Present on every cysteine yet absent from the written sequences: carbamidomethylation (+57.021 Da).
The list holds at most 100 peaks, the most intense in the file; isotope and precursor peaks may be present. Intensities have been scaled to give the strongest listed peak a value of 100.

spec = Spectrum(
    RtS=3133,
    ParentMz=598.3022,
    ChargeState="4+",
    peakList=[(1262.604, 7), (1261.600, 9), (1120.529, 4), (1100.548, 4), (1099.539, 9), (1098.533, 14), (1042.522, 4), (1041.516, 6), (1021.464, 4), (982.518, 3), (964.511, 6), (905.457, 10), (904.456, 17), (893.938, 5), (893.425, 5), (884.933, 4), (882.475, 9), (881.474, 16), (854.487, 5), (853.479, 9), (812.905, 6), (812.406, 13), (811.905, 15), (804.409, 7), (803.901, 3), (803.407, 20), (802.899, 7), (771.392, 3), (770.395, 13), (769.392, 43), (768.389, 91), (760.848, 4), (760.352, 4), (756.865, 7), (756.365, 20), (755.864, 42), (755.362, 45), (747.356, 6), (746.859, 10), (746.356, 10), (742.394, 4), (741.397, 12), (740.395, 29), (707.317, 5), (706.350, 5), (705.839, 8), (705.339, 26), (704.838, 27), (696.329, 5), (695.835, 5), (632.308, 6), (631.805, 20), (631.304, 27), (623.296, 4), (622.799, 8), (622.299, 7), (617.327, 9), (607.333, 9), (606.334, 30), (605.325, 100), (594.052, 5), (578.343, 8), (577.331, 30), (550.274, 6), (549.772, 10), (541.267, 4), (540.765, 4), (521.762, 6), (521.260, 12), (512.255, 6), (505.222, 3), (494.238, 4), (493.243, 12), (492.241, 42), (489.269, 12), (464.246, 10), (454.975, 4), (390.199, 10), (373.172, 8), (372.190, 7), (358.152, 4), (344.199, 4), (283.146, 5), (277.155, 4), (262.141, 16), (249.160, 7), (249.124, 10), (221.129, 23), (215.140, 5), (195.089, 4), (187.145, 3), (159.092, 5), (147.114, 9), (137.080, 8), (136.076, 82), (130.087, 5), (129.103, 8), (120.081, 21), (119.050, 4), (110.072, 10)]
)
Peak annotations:
y1 +K	147.114
y2 +D	262.141
y3 +Q	390.199
y4 +V	489.269
y5 +Q	617.327
y6 +W	803.407
y7 +T	904.456
y8 +H	1041.516
y8 2+	521.260
y9 +G	1098.533
y9 2+	549.772
y10 +Y	1261.600
y10 2+	631.304
y11 2+ +F	704.838
y12 2+ +T	755.362
y13 2+ +L	811.905
b4	492.241
b5 +L	605.325
b6 +Y	768.389
b7 +L	881.474
b8 +T	982.518
y1-H2O	129.103
y1-NH3	130.087
y3-H2O	372.190
y3-NH3	373.172
y8-H2O 2+	512.255
y9-H2O 2+	540.765
y10-H2O 2+	622.299
y11-H2O 2+	695.835
y11-NH3 2+	696.329
y12-H2O 2+	746.356
y13-H2O 2+	802.899
b8-H2O	964.511
a4	464.246
a5	577.331
a6	740.395
a7	853.479
int. LT-CO	187.145
int. GH	195.089
int. LT	215.140
int. TF-CO	221.129
int. TF	249.124
int. LY-CO	249.160
int. LY	277.155
int. YGH	358.152
int. FYGH	505.222
immonium H	110.072
immonium F	120.081
immonium Y	136.076
immonium W	159.092
immonium Y isotope	137.080
b4 isotope	493.243
y8 2+ isotope	521.762
y9-H2O 2+ isotope	541.267
y9 2+ isotope	550.274
b5 isotope	606.334
b5 2nd isotope	607.333
y10-H2O 2+ isotope	622.799
y10-H2O 2+ 2nd isotope	623.296
y10 2+ isotope	631.805
y10 2+ 2nd isotope	632.308
y11 2+ isotope	705.339
y11 2+ 2nd isotope	705.839
a6 isotope	741.397
a6 2nd isotope	742.394
y12-H2O 2+ isotope	746.859
y12-H2O 2+ 2nd isotope	747.356
y12 2+ isotope	755.864
y12 2+ 2nd isotope	756.365
y12 2+ 3rd isotope	756.865
b6 isotope	769.392
b6 2nd isotope	770.395
b6 3rd isotope	771.392
y6 isotope	804.409
y13 2+ isotope	812.406
y13 2+ 2nd isotope	812.905
a7 isotope	854.487
b7 isotope	882.475
y7 isotope	905.457
y8 isotope	1042.522
y9 isotope	1099.539
y9 2nd isotope	1100.548
y10 isotope	1262.604
Putative IDs:
#1 RMGFLYLTFYGHTWQVQDK (prob. 0.99)
Chemical formula: C113H160N28O28S; Monoisotopic mass: 2389.1678 Da; Precursor mass error: +5.0 ppm; Intensity explained: 94%; Bond coverage: 15 of 18

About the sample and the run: The biological source of the sample is Homo sapiens. Peptides were generated by digestion with trypsin. Fragmentation method: HCD.